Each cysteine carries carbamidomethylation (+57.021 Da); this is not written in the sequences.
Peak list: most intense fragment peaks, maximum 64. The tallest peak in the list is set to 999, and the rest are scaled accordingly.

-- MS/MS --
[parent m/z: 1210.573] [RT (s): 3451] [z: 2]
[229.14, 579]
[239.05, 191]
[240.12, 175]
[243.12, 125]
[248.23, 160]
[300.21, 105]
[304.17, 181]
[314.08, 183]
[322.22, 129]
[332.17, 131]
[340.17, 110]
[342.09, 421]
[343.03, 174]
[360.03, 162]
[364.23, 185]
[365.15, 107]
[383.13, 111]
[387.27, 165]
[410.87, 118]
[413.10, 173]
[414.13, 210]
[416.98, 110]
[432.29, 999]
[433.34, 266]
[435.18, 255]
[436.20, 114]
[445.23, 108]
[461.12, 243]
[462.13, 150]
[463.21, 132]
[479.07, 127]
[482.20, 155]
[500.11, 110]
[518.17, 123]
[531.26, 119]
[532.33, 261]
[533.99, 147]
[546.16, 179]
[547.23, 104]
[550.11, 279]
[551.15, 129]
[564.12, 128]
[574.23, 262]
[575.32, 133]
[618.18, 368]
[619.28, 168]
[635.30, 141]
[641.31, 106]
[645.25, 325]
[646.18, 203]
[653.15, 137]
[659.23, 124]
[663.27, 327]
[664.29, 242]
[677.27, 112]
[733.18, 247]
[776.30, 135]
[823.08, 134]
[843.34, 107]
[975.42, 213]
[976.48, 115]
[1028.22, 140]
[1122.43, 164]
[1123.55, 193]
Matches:
- VEIASYLPDFYFNQDGEPSTK [99%]
Elemental formula: C111H158N24O37; Bonds covered: 12 of 20; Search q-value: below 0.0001; Protein: Cytochrome c biogenesis protein ResB (resB, P35161); Observed mass: 2419.131 Da; Order not shown by the fragments: V1-E2, P8-Y11, N13-Q14, G16-E17, P18-S19, T20-K21
Annotation: b2 229.14; y2 248.23; a3 314.08; b3 342.09; b4 413.10; y4 432.29; y4 M+1 433.34; b5-H2O 482.20; b5 500.11; y6 618.18; y6 M+1 619.28; a6 635.30; b6-H2O 645.25; b6 663.27; y7 733.18; b7 776.30; y14^2 823.08; y8-H2O 843.34; y9 975.42; y9 M+1 976.48; y10 1122.43

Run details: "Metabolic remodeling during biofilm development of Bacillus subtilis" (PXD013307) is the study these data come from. Derived from Bacillus subtilis subsp. subtilis NCIB 3610 = ATCC 6051 = DSM 10. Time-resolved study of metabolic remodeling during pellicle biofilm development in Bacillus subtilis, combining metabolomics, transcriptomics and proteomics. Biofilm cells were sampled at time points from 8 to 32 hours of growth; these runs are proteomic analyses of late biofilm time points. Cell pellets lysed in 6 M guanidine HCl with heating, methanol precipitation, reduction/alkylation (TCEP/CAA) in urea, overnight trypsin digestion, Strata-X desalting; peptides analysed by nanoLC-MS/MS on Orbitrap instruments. Recorded for this sample: strain: NCIB 3610; material: pellicle biofilm cells; time: 32 h. Cleaved with trypsin. Fragmentation: HCD. Low-resolution MS/MS; allow 0.5 m/z on fragment masses.